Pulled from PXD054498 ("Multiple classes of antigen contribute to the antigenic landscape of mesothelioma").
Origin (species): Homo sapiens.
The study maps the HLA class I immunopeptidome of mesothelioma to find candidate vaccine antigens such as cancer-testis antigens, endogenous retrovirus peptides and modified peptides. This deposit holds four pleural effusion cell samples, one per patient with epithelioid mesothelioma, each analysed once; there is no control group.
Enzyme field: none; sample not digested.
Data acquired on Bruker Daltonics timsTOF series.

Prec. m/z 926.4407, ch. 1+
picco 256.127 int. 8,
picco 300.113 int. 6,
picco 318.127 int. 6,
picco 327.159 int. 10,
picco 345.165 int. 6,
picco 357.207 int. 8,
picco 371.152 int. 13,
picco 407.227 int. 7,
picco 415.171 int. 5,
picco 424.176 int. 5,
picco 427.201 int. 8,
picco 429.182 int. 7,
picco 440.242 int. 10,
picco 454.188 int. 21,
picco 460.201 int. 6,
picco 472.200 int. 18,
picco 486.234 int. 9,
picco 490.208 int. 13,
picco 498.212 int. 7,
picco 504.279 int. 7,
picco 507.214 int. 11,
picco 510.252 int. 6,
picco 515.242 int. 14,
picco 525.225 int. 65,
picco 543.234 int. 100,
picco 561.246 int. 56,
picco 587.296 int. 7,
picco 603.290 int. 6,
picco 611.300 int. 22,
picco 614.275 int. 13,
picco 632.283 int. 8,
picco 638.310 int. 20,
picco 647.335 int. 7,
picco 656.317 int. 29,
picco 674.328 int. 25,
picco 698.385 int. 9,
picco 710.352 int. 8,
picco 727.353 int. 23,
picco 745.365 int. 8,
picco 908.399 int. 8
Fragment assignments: 318.127 -> b3; 357.207 -> ATAI internal; 371.152 -> b4-H2O; 472.200 -> b5-H2O; 490.208 -> b5; 543.234 -> b6-H2O; 561.246 -> b6; 656.317 -> b7-H2O; 674.328 -> b7; 727.353 -> b8-H2O; 745.365 -> b8
Ranked matches:
1. SETATAIAY, 99%
Chemical formula: C40H63N9O16; Monoisotopic mass: 925.4393 Da; Mass error: -6.3 ppm; Matched intensity: 48%; Backbone bonds with an ion: 5 of 8; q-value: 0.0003; Observed mass: 925.433 Da